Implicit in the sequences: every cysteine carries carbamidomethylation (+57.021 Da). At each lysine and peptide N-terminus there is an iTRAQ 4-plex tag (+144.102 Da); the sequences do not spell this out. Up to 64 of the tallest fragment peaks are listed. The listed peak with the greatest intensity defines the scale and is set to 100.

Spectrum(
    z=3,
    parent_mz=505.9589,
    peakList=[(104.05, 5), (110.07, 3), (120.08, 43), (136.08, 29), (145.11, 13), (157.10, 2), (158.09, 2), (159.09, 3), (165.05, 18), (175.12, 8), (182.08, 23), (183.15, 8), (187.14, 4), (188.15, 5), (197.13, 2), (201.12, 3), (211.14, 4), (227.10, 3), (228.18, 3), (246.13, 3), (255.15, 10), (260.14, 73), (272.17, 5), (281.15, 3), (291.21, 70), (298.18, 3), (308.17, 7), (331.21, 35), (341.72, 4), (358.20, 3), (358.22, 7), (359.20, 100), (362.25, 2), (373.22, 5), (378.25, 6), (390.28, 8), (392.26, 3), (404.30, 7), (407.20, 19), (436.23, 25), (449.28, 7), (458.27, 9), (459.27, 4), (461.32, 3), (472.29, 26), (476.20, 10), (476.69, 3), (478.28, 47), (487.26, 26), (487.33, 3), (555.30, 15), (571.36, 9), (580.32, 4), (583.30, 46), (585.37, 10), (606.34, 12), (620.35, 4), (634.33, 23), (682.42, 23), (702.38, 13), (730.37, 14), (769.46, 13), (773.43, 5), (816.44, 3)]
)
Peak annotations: 175.12 [y(1) +R], 272.17 [y(2) +P], 472.29 [y(4) +SL], 585.37 [y(5) +I], 682.42 [y(6) +P], 341.72 [y(6)++], 769.46 [y(7) +S], 260.14 [b(1) +D], 373.22 [b(2) +L], 487.26 [b(3) +N], 634.33 [b(4) +F], 158.09 [y(1)-NH3], 255.15 [y(2)-NH3], 620.35 [y(11)-NH3++], 816.44 [b(6)-H2O], 459.27 [a(3)], 606.34 [a(4)], 298.18 [LSP internal], 120.08 [imm(F)], 145.11 [intact tag]
Shortlist:
1. DLNFLSPISLPR - 98%
Modified residues: only the fixed ones | Chemical formula: C67[13C]3H114N17[15N]O19 | Monoisotopic mass: 1514.8579 Da | Mass error: -2.0 ppm | Bonds covered: 10 of 11 | Protein: Leucine-rich repeat-containing protein 28 (Lrrc28, Q3TX51)

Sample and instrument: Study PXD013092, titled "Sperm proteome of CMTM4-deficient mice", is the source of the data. The sample was obtained from Mus musculus. Experimental condition: material: sperm; itraq mix: Cmtm4 knockout and wild type. Digestion protease: trypsin. The peptides were measured on Q Exactive.